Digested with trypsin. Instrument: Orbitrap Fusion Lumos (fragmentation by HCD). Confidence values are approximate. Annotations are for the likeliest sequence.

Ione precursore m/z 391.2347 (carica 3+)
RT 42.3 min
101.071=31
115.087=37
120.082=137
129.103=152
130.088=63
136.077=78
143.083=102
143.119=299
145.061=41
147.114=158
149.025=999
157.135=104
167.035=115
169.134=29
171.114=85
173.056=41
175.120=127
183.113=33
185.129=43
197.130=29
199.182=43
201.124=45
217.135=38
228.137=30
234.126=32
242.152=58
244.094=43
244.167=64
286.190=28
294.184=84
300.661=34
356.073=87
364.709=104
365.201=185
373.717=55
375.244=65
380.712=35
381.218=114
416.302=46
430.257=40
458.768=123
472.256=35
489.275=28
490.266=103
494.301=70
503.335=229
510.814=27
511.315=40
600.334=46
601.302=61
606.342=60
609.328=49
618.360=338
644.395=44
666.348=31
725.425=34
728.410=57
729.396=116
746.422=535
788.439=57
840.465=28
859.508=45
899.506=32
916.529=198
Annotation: [(147.114, "y1"), (416.302, "y3"), (503.335, "y4"), (618.360, "y5"), (746.422, "y6"), (373.717, "y6²⁺"), (859.508, "y7"), (430.257, "y7²⁺"), (916.529, "y8"), (458.768, "y8²⁺"), (143.083, "b2"), (129.103, "y1-H2O"), (130.088, "y1-NH3"), (286.190, "y2-NH3"), (728.410, "y6-H2O"), (729.396, "y6-NH3"), (364.709, "y6-H2O²⁺"), (365.201, "y6-NH3²⁺"), (899.506, "y8-NH3"), (115.087, "a2"), (143.119, "int(LG-CO)"), (157.135, "int(AL-CO)"), (171.114, "int(LG)"), (183.113, "int(SL-H2O)"), (185.129, "int(AL)"), (201.124, "int(SL)"), (242.152, "int(IQ)"), (244.094, "int(QD)"), (472.256, "int(DSLR)"), (101.071, "Imm-Q")]
Call: AALGIQDSLRK
Estimated probability: 0.99
Other possibilities: none close
Modified residues: none | Chemical formula: C50H90N16O16 | Error: +8.7 ppm | Explained intensity: 54% | Bond coverage: 8 of 10 | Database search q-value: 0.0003 | Precursor neutral mass: 1170.682 Da | Residues whose order the peaks leave open: L9-R10